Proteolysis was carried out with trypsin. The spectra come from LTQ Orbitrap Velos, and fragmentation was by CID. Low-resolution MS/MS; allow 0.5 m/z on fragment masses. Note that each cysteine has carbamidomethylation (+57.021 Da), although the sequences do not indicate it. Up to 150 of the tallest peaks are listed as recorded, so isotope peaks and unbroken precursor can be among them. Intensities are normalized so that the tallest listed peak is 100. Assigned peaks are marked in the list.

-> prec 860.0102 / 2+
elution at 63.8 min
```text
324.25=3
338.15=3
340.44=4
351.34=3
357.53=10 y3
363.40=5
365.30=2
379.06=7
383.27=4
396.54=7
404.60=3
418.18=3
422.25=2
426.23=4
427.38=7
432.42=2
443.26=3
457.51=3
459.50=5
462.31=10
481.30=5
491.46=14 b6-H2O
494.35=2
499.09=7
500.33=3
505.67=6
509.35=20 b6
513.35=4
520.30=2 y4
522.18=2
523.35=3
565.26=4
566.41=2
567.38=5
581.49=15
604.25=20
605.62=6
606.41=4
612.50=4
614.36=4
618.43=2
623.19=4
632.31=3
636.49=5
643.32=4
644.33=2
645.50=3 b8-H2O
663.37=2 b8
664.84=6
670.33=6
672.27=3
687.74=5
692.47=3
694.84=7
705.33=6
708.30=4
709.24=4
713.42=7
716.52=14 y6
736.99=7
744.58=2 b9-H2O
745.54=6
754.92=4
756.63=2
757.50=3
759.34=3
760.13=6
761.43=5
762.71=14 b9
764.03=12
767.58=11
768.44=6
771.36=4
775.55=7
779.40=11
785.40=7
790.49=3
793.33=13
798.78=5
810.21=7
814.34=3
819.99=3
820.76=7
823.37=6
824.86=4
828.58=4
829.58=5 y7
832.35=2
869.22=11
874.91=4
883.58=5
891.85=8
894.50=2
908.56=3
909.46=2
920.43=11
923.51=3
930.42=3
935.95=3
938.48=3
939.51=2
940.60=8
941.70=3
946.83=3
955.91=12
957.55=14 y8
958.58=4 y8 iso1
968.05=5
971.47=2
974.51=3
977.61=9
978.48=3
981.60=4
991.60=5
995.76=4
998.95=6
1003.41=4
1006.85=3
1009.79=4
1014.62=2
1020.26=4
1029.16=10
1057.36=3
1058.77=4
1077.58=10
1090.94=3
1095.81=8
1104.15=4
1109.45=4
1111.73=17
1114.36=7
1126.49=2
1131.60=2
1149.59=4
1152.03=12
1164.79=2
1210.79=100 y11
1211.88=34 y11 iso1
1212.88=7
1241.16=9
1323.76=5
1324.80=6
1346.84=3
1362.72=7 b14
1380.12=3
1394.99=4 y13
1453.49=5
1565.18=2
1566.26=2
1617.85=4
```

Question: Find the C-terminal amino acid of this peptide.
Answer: K, lysine.

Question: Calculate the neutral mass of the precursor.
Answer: First m/z − 1.00728, then × 2: 1718.006 Da.

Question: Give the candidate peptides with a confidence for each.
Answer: GPGLALPGVQIPVYPLK
Est. probability: 0.99
Competing matches: none

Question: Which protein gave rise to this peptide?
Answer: D-amino acid dehydrogenase 2 small subunit (PP_4311, Q88EY9), residues 255 to 271.

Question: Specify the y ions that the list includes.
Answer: y3, y4, y6, y7, y8, y11 and y13.

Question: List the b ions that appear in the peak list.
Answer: b6, b8, b9 and b14.